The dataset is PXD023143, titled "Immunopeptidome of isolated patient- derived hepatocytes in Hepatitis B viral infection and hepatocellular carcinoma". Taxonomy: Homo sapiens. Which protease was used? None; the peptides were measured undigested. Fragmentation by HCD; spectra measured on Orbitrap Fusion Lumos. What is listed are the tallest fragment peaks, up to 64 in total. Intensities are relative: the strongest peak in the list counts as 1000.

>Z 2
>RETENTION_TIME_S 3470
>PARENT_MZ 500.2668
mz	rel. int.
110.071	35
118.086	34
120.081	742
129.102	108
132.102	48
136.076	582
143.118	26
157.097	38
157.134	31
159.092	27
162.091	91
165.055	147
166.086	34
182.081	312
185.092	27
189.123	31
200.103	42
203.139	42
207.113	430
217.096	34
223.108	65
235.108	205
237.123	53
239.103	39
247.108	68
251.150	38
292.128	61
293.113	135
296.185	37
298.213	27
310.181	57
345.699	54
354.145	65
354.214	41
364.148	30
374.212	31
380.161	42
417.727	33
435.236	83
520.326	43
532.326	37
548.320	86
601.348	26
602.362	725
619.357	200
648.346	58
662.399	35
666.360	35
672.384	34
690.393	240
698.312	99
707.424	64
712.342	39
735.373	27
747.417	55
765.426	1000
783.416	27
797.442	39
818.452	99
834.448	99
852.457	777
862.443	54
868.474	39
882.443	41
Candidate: FSYTGRVAV (confidence 0.98)
Modifications: none
Formula: C46H70N12O13
Precursor error: +0.5 ppm
Share of listed intensity explained: 61%
Backbone bonds with an ion: 6 of 8
Organism: Homo sapiens
Neutral mass: 998.519 Da
Peak annotations: y1+ = 118.086, y2+ = 189.123, y6+ = 602.362, y7+ = 765.426, y8+ = 852.457, b2+ = 235.108, b6+ = 712.342, b8+ = 882.443, y7-H2O+ = 747.417, y7-H2O++ = 374.212, y8-H2O+ = 834.448, y8-H2O++ = 417.727, b2-H2O+ = 217.096, b3-H2O+ = 380.161, a2+ = 207.113, imm. F = 120.081, imm. Y = 136.076
Likely interfering peptide: SPLHLAAQY, 2+, precursor 500.27. Ions: y1+ = 182.081, b2+ = 185.092, b4+ = 435.236, b5+ = 548.320, b6+ = 619.357, b7+ = 690.393, b8+ = 818.452